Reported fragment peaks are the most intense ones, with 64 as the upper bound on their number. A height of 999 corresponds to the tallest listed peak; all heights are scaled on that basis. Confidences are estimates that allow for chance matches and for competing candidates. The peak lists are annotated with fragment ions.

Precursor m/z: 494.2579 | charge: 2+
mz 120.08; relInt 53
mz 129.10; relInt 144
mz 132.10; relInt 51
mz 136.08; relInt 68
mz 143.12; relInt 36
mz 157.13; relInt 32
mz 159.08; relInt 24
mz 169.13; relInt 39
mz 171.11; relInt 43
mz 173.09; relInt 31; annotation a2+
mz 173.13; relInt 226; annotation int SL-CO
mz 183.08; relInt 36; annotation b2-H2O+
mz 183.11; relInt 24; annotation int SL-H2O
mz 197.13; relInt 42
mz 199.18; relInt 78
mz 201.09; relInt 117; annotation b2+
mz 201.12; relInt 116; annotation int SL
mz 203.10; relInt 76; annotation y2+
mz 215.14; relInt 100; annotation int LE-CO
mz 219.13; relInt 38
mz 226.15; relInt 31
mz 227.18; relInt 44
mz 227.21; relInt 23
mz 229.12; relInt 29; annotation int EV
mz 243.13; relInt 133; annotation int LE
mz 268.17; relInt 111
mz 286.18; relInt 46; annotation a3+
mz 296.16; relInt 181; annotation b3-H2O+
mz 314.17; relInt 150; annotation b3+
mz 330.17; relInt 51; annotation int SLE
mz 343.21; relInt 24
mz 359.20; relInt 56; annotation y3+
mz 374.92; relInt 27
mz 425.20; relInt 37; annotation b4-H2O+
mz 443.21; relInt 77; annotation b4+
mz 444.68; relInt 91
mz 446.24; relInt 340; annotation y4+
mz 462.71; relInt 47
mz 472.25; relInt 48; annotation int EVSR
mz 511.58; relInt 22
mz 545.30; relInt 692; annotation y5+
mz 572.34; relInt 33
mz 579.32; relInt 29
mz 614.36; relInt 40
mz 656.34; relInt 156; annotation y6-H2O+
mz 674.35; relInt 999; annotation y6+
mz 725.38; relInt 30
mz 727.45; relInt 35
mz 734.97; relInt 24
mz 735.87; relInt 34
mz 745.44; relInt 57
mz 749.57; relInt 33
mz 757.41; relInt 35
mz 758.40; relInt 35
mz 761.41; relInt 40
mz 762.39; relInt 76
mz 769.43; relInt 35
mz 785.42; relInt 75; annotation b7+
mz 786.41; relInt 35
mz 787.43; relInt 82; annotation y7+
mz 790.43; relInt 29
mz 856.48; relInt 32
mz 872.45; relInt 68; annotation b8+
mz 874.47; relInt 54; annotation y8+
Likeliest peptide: (ac)-ASLEVSRSP
Estimated confidence: 0.99
Alternative assignments: none close
Mods: acetylation on the N-terminus; Molecular formula: C41H70N12O16; Monoisotopic mass: 986.5033 Da; Mass error: -2.1 ppm; Explained intensity: 70%; Source protein: Dolichol-phosphate mannosyltransferase subunit 1 (DPM1, O60762); Protein positions: 2-10; Residues the ladder does not order: none

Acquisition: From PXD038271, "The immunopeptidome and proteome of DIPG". The sample analysed here came from Homo sapiens. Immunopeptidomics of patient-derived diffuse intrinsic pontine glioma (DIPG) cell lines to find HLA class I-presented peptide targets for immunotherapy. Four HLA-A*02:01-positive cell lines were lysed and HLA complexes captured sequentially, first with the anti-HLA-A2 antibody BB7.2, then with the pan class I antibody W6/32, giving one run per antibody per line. Sample details: strain: SU-DIPG35; material: cultured cells; health: diffuse intrinsic pontine glioma; medium: tumor stem medium; extract: HLA-A2 peptide pull-down (BB7.2); method: Q Exactive Plus, nanoLC-MS/MS DDA. Digestion: none; peptides measured without protease treatment.